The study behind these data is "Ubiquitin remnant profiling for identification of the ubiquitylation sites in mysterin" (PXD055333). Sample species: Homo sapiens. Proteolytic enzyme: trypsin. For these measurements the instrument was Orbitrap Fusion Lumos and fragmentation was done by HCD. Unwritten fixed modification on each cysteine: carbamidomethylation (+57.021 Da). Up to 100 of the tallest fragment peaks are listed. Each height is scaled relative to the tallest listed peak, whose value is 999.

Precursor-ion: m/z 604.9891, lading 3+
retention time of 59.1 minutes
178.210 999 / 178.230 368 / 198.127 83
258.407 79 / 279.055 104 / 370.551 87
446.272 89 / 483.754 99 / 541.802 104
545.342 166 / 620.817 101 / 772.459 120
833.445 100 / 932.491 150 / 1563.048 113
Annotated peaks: 446.272 is y4; 545.342 is y5; 772.459 is y7; 833.445 is y14++; 932.491 is y8
ID: FGK(+114.04)THPVCNLVASLR
Confidence: fairly confident, 90%
Other contenders: nothing close
Modifications: a diglycine remnant of ubiquitin on K3 | Formula: C79H129N25O22S | Theoretical neutral mass: 1811.9465 Da | Intensity explained: 23% | Bonds covered: 5 of 14 | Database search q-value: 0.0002 | Protein: Ubiquitin conjugation factor E4 B (UBE4B, O95155) | Location: 556-570 | Neutral mass: 1811.945 Da